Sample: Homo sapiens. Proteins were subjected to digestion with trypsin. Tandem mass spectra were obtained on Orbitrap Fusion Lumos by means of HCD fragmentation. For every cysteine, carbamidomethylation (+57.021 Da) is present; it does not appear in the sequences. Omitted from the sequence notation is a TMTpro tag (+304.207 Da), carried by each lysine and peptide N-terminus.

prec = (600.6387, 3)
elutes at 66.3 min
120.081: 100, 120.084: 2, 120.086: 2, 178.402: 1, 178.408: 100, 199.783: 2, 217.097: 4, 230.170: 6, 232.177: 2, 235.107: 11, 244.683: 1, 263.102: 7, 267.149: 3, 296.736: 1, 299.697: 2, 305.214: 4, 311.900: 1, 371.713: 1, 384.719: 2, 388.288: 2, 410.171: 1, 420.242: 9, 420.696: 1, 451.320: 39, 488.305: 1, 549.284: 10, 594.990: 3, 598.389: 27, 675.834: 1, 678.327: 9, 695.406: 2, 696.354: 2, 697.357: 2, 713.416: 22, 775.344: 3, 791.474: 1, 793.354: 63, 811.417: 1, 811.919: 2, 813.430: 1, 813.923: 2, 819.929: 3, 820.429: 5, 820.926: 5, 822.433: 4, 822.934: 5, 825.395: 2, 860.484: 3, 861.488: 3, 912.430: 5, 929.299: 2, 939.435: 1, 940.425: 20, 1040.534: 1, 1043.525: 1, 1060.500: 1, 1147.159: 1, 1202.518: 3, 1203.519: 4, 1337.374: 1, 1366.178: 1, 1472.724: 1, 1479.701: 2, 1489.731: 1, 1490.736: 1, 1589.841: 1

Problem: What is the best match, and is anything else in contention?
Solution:
1) DEEDFFDFK (confidence 0.99)

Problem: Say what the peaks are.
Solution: y_1 = 451.32, y_2 = 598.39, y_2++ = 299.70, y_3 = 713.42, y_4 = 860.48, b_1 = 420.24, b_2 = 549.28, b_3 = 678.33, b_4 = 793.35, b_5 = 940.43, b_7 = 1202.52, y_3-H2O = 695.41, b_4-H2O = 775.34, a_5 = 912.43, internal-DF-CO = 235.11, internal-DF = 263.10, internal-DFF = 410.17, F immonium = 120.08, whole tag = 305.21, y_4 isotope = 861.49, b_7 isotope = 1203.52

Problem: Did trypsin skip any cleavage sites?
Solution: It has none.

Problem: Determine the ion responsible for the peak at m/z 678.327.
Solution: m/z 678.327, ion b_3, the first 3 residues (DEE), charge 1+.

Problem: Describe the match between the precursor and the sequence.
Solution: m/z calculated: 600.6376. Resulting error: +1.8 ppm.